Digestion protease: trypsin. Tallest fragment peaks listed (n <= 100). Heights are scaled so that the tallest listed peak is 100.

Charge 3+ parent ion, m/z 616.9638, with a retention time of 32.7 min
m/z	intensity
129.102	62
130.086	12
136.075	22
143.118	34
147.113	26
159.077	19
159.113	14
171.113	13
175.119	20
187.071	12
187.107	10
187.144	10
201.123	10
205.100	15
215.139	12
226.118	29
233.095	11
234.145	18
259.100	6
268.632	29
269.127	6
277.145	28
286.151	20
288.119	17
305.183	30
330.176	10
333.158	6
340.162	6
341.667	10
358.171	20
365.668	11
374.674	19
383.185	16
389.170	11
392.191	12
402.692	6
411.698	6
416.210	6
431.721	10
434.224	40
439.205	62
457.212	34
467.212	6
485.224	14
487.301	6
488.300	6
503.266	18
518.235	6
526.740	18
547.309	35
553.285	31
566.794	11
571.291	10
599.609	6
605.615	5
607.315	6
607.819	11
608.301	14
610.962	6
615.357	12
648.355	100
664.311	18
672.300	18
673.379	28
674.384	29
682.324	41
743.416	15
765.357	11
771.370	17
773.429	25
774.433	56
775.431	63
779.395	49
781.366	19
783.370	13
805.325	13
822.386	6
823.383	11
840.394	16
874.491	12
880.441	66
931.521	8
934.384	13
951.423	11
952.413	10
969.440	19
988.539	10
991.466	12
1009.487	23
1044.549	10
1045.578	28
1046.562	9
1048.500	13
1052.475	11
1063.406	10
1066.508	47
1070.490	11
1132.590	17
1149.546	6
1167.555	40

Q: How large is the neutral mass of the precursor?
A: (m/z − 1.00728) × 3 = 1847.870 Da.

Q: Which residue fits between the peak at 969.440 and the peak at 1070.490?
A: The spacing of 101.050 matches threonine (T), whose residue mass is 101.048.

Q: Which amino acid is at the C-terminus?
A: Lysine (K)

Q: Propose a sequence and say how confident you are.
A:
- EGRNPQTGETMTIEASK (prob. 99%)

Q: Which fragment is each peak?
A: 648.36 [y6]; 880.44 [y8]; 129.10 [y1-18]; 439.21 [b4-18]; 779.40 [y7]; 1066.51 [y10]; 682.32 [b6]; 434.22 [y4]; 1167.56 [y11]; 547.31 [y5]; 457.21 [b4]; 305.18 [y3]; 268.63 [b5-18(2+)]; 226.12 [internal-PQ]; 147.11 [y1]; 1009.49 [y9]; 159.08 [a2]; 969.44 [b9]; 664.31 [b6-18]; 234.15 [y2]; 526.74 [b10-18(2+)]; 288.12 [internal-TGE]; 383.19 [b7-18(2+)]; 840.39 [b8]; 205.10 [internal-TM-28]; 485.22 [b9(2+)]; 783.37 [b7]; 1048.50 [y10-18]; 392.19 [b7(2+)]; 991.47 [y9-18]; 215.14 [internal-TI]; 130.09 [y1-17]; 187.07 [b2]; 233.10 [internal-TM]; 1070.49 [b10]; 1052.48 [b10-18]; 951.42 [b9-18]; 765.36 [b7-18]; 187.14 [internal-TI-28]; 341.67 [b6(2+)]; 431.72 [y8-18(2+)]; 952.41 [b9-17]; 822.39 [b8-18]; 340.16 [internal-NPQ]; 416.21 [y4-18]; 610.96 [precursor-18(3+)]; 269.13 [b5-17(2+)]; 411.70 [b8-18(2+)]; 1149.55 [y11-18]; 333.16 [b6-17(2+)]

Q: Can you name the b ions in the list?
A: b2, b4, b6, b7, b8, b9 and b10.

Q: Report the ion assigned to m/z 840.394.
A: m/z 840.394 is b8: the first 8 residues (EGRNPQTG), charge 1+.